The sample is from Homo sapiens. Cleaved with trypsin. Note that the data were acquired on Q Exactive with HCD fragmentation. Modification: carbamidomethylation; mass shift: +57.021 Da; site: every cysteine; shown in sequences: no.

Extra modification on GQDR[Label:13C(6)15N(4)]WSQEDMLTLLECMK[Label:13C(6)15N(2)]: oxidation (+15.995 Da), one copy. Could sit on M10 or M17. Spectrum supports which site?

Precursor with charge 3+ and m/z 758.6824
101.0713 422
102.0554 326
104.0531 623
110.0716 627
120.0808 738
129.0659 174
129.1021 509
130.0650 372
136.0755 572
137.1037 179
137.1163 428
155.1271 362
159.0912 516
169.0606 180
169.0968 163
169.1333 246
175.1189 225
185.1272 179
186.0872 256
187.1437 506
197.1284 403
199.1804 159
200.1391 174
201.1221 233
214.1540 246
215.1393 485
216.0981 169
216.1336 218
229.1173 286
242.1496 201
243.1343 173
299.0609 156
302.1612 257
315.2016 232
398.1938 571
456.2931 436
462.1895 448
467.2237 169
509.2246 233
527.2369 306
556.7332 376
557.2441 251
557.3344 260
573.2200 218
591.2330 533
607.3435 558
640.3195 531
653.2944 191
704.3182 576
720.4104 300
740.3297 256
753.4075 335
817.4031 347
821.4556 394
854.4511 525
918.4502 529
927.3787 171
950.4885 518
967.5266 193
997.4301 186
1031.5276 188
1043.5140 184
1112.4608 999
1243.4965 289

Evidence: y4 at 591.2330, y5 at 704.3182 and y7 at 918.4502. Fits M17. Does not fit M10. The site is M17, that is, GQDR[Label:13C(6)15N(4)]WSQEDMLTLLECM[Oxidation]K[Label:13C(6)15N(2)].

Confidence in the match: near certain, 99%
Assignments: 155.1271 y1 | 302.1612 y2 | 462.1895 y3 | 591.2330 y4 | 704.3182 y5 | 817.4031 y6 | 918.4502 y7 | 1031.5276 y8 | 186.0872 b2 | 467.2237 b4 | 653.2944 b5 | 740.3297 b6 | 997.4301 b8 | 1112.4608 b9 | 556.7332 b9^2+ | 1243.4965 b10 | 137.1163 y1-H2O | 398.1938 y3-CH4SO | 527.2369 y4-CH4SO | 573.2200 y4-H2O | 640.3195 y5-CH4SO | 753.4075 y6-CH4SO | 854.4511 y7-CH4SO | 169.0606 b2-NH3 | 101.0713 imm. Q | 102.0554 imm. E | 104.0531 imm. M | 159.0912 imm. W